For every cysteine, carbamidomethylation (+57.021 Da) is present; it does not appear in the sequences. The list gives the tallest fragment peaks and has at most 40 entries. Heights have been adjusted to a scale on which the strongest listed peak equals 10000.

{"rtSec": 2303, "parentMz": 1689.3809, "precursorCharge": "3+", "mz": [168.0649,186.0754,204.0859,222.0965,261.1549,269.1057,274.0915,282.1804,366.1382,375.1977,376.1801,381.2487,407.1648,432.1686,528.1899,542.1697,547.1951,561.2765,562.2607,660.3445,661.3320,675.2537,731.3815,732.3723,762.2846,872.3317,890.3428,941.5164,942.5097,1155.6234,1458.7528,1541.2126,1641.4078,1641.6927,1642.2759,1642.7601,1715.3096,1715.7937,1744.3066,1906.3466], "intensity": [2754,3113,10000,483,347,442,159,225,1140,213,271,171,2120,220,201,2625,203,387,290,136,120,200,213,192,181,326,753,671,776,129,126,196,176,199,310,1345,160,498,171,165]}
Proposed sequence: unknown
Measured neutral mass: 5065.121 Da

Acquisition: The peptides result from digestion with trypsin. Fragmentation used: HCD.